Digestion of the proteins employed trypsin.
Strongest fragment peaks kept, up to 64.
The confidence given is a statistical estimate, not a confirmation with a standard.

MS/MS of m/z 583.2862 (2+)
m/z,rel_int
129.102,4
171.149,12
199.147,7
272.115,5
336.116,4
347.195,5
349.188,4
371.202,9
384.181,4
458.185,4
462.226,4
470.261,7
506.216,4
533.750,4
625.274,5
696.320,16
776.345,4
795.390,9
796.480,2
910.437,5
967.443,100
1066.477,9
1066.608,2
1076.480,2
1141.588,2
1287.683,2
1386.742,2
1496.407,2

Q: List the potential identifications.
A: VVGDVAYDEAK
Posterior probability: 99%

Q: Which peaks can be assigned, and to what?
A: 129.102: y1-H2O, 171.149: a2, 199.147: b2, 347.195: y3, 371.202: b4, 462.226: y4, 470.261: b5, 533.750: y10++, 625.274: y5, 696.320: y6, 795.390: y7, 910.437: y8, 967.443: y9, 1066.477: y10

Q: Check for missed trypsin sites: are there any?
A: Missed sites: 0.

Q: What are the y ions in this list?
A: y3, y4, y5, y6, y7, y8, y9 and y10.